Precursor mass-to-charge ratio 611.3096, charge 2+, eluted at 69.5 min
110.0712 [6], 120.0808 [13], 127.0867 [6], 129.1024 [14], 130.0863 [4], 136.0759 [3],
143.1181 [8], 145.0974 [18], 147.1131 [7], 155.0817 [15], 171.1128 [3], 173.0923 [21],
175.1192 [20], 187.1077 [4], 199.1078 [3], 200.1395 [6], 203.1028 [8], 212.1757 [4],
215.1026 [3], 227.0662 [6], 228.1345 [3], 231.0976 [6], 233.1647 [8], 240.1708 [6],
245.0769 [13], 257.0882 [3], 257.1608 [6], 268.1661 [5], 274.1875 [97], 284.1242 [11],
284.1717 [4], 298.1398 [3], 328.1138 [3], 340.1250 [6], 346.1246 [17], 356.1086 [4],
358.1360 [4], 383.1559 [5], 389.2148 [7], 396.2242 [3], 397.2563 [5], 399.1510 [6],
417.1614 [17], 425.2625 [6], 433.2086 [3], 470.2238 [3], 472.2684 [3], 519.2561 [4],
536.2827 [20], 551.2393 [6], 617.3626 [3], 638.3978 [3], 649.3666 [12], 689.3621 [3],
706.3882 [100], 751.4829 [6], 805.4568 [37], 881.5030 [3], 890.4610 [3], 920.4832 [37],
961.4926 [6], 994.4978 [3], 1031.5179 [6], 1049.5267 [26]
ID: ATEDVGIFDVR (prob. 99%)
Modifications: none
Monoisotopic mass: 1220.6037 Da
Precursor error: +0.8 ppm
Protein's organism: Homo sapiens
Assignments: 706.3882: y6 | 274.1875: y2 | 805.4568: y7 | 920.4832: y8 | 1049.5267: y9 | 173.0923: b2 | 536.2827: y4 | 175.1192: y1 | 145.0974: a2 | 346.1246: int(TED) | 417.1614: b4 | 155.0817: b2-H2O | 120.0808: imm F | 245.0769: int(ED) | 649.3666: y5 | 284.1242: b3-H2O | 203.1028: int(TE-CO) | 143.1181: int(GI-CO) | 389.2148: y3 | 1031.5179: y9-H2O | 257.1608: y2-NH3 | 231.0976: int(TE) | 399.1510: b4-H2O | 227.0662: int(ED-H2O) | 187.1077: int(DV-CO) | 519.2561: y4-NH3 | 171.1128: int(GI) | 433.2086: int(GIFD) | 215.1026: int(DV) | 328.1138: int(TED-H2O) | 689.3621: y6-NH3

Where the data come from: Sample origin: Homo sapiens. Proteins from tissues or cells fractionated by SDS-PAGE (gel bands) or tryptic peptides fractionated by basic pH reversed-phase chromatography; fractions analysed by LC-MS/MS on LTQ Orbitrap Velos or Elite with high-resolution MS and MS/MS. The sample: clinical group: histologically normal; time: fetal; material: placenta; extract: basic reversed-phase peptide fractionation; method: basic reversed-phase fractionation, LTQ Orbitrap Elite; fraction: 16. The data were collected using HCD fragmentation.